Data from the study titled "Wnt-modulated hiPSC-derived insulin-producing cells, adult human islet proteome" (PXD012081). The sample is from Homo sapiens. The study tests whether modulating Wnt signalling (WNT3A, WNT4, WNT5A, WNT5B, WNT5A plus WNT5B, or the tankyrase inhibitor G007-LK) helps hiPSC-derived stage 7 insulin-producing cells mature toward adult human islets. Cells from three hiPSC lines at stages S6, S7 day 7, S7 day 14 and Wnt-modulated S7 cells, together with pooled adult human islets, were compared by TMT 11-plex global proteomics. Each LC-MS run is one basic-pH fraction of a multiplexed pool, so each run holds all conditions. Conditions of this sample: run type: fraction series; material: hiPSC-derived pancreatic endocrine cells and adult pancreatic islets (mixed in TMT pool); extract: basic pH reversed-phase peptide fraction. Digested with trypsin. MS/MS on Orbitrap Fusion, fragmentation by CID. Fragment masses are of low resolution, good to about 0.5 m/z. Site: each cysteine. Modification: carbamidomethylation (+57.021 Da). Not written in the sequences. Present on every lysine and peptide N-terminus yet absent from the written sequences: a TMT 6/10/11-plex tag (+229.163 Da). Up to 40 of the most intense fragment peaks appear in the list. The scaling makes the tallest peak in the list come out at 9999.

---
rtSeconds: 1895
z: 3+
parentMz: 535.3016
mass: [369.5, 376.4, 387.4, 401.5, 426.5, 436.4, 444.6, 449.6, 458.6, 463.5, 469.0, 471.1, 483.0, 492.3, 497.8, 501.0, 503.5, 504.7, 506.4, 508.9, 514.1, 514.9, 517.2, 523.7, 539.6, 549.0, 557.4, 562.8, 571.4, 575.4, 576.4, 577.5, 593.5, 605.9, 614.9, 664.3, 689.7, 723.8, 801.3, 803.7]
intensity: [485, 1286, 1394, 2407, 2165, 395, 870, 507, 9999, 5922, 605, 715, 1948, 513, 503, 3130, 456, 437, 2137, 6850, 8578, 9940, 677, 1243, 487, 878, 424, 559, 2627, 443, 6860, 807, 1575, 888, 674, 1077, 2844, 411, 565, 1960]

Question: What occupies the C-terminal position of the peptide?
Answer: Lysine, symbol K.

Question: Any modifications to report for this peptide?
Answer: Yes, specifically oxidation on M2.

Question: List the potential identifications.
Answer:
1. SM(+15.99)EAHNILSK 0.99

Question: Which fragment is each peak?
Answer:
  376.4 y1
  401.5 b5++
  436.4 a2
  458.6 b6++
  463.5 y2
  471.1 y6++
  514.9 b7++
  575.4 b3-H2O
  576.4 y3
  577.5 y3 13C
  593.5 b3
  605.9 b9-H2O++
  614.9 b9++
  689.7 y4
  803.7 y5

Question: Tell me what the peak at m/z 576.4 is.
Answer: The signal at m/z 576.4 is annotated y3: the last 3 residues (LSK), charge 1+.

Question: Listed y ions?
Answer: y1, y2, y3, y4, y5 and y6.

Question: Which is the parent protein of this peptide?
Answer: RNA polymerase II subunit A C-terminal domain phosphatase SSU72 (SSU72, Q9NP77), residues 19 to 28.